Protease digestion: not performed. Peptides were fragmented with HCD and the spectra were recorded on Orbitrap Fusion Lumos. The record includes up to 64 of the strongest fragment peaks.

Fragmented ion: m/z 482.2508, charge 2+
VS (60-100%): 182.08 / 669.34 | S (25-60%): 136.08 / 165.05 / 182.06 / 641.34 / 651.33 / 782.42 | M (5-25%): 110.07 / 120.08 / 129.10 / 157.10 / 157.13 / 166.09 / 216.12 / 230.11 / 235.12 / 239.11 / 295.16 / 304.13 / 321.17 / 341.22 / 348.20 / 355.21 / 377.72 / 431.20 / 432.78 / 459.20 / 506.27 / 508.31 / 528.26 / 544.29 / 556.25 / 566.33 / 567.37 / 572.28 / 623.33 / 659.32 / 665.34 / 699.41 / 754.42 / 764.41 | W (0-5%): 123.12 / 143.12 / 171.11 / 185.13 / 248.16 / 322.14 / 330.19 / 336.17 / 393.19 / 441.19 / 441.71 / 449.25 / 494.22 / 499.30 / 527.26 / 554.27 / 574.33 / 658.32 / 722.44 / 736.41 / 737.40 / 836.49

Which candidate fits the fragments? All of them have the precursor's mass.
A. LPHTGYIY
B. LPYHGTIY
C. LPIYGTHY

Answer: A, LPHTGYIY. b and y ion matches: 7 for A, 4 for B and 2 for C.

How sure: 0.95
Runners-up: HLPASYLY (prob. 0.05)
Labelled peaks (top candidate):
  182.08 y1
  295.16 y2
  348.20 b3
  449.25 b4
  506.27 b5
  669.34 b6
  782.42 b7
  330.19 b3-H2O
  216.12 b4-H2O²⁺
  651.33 b6-H2O
  764.41 b7-H2O
  641.34 a6
  754.42 a7
  235.12 internal PH
  239.11 internal HT
  322.14 internal TGY
  336.17 internal PHT
  393.19 internal PHTG
  459.20 internal HTGY
  556.25 internal PHTGY
  110.07 Imm-H
  136.08 Imm-Y